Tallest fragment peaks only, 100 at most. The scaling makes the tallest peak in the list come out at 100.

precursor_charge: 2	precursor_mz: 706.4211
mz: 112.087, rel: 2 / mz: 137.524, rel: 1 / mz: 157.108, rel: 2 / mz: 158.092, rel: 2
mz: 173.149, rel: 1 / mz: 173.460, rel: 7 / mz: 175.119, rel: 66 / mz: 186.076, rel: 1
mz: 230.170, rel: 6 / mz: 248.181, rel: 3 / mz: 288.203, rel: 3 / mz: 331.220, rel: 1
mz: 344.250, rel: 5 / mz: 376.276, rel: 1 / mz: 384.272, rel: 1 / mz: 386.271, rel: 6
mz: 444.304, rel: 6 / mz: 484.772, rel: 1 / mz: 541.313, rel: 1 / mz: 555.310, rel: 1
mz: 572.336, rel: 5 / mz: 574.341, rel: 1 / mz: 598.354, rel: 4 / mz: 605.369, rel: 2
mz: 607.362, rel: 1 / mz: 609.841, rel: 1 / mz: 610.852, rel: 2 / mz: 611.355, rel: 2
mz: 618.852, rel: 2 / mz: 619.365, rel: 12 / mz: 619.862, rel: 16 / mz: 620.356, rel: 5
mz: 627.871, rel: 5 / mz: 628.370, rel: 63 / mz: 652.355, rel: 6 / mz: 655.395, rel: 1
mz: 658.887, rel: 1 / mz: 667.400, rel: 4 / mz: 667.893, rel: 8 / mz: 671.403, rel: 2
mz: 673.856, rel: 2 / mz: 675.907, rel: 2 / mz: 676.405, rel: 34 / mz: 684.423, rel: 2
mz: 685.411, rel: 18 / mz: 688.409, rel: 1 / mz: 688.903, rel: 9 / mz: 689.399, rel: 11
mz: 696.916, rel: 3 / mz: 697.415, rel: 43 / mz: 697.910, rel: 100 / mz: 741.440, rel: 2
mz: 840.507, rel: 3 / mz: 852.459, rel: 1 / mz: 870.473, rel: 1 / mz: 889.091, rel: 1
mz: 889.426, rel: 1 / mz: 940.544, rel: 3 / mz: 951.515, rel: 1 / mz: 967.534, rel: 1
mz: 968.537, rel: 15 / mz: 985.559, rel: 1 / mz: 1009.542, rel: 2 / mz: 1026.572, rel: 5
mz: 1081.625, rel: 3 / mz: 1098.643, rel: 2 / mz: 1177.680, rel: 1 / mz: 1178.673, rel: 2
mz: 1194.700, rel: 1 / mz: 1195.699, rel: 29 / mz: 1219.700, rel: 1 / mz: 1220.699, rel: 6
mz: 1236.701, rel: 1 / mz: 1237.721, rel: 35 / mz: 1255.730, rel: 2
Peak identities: y1+ (175.119), y2+ (331.220), y3+ (444.304), y6+ (741.440), y7+ (840.507), y9+ (1026.572), b1+ (386.271), b3+ (572.336), b4+ (671.403), b7+ (968.537), b7++ (484.772), b8+ (1081.625), b8++ (541.313), b9+ (1237.721), b9++ (619.365), y1-H2O+ (157.108), y1-NH3+ (158.092), y9-NH3+ (1009.542), b3-NH3+ (555.310), b7-NH3+ (951.515), b9-NH3+ (1220.699), b9-NH3++ (610.852), a7+ (940.544), parent-H2O++ (697.415), parent-NH3++ (697.910), imm. R-NH3 (112.087), tag ion (230.170), b9-NH3++ 13C (611.355), b9++ 13C (619.862)
Shortlist:
* [TMT6plex]-RGEVPAELRR [0.99]
Theoretical neutral mass: 1410.8258 Da
Bond coverage: 6 of 9
Protein match: NSFL1 cofactor p47 (NSFL1C, Q9UNZ2)
Location: 215-224
Taxon: Homo sapiens
Measured neutral mass: 1410.828 Da
Residues whose order the peaks leave open: G2-E3, P5-E7

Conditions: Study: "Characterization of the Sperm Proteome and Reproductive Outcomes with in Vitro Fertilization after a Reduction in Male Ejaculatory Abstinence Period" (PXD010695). The sample was prepared from Homo sapiens. The sample was digested using trypsin. The mass spectrometer used was Orbitrap Fusion, with HCD as the fragmentation method.